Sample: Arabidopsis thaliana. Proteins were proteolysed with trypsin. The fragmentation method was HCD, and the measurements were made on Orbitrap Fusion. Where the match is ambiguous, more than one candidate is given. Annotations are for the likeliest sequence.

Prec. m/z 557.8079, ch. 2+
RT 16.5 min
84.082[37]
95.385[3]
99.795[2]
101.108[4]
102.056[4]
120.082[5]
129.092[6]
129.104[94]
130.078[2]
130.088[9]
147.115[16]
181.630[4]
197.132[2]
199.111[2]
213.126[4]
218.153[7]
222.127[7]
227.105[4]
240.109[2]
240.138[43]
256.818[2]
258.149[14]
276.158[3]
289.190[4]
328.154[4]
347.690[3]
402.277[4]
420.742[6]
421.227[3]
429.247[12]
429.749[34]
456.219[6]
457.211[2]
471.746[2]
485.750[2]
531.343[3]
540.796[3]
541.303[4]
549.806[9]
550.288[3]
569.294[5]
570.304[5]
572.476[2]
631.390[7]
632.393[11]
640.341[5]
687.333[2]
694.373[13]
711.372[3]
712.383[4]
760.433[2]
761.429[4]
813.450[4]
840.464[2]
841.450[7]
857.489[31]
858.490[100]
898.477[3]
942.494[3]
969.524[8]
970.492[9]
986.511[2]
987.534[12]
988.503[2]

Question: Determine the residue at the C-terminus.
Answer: K, lysine.

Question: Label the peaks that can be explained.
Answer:
mz,ion
84.082,imm. K-NH3
101.108,a(1)+
102.056,imm. E
129.104,y(1)-H2O+
130.088,y(1)-NH3+
147.115,y(1)+
218.153,y(2)+
240.138,b(2)-H2O+
258.149,b(2)+
289.190,y(3)+
328.154,PET internal
402.277,y(4)+
429.247,y(8)++
456.219,PETQ internal
631.390,y(6)+
640.341,PETQLA internal
760.433,y(7)+
840.464,y(8)-NH3+
857.489,y(8)+

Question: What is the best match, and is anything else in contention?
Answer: KEPETQLAAK [99%]

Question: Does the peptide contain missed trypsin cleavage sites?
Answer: Yes: after K1 (1 in all).